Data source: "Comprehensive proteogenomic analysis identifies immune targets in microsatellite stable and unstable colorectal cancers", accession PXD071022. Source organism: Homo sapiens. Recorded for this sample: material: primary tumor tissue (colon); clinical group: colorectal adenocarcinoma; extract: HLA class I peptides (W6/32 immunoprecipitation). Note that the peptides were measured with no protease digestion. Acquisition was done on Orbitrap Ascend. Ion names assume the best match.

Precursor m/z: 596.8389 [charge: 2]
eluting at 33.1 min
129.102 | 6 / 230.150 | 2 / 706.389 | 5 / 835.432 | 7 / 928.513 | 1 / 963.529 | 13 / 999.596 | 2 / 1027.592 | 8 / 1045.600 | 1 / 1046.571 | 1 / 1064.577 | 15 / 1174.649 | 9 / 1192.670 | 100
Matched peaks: 706.389 [y6], 835.432 [y7 +E], 963.529 [y8 +K], 1064.577 [y9 +T], 230.150 [b2 +KT], 1027.592 [b9], 1046.571 [y9-H2O], 999.596 [a9], 1192.670 [prec]
Sequence: KTKEGVREVF (99%)
Modifications: none
Calculated mass: 1191.6612 Da
Precursor error: +1.7 ppm
Observed mass: 1191.663 Da